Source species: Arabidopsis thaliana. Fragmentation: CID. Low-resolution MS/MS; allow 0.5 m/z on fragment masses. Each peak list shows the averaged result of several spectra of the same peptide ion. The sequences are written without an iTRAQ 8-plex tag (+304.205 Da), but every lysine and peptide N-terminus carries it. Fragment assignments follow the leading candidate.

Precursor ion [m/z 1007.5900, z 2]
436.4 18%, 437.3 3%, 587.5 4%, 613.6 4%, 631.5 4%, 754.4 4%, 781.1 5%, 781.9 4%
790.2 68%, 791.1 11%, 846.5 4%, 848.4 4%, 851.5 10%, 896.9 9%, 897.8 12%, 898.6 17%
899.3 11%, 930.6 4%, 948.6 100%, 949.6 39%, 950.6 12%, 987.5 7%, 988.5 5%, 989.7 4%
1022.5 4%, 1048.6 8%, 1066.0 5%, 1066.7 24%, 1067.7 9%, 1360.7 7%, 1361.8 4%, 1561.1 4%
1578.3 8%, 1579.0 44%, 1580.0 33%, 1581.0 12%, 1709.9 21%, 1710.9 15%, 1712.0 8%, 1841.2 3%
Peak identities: 754.4 -> y7 | 851.5 -> y8 +P | 948.6 -> y9 +P | 1579.0 -> y12 +PTK | 790.2 -> y12++ | 436.4 -> b1 +M | 1066.7 -> b4 +PTK | 930.6 -> y9-H2O | 1561.1 -> y12-H2O | 781.1 -> y12-H2O++ | 1048.6 -> b4-H2O | 437.3 -> b1 isotope | 949.6 -> y9 isotope | 1067.7 -> b4 isotope | 1580.0 -> y12 isotope
Candidate: MPTKPPPPSQAVR - 90%
Elemental formula: C76[13C]14H152N24[15N]2O23S | Calculated monoisotopic mass: 2013.1655 Da | Protein's organism: Arabidopsis thaliana | Stretches of unproven order: P2-K4, P7-R13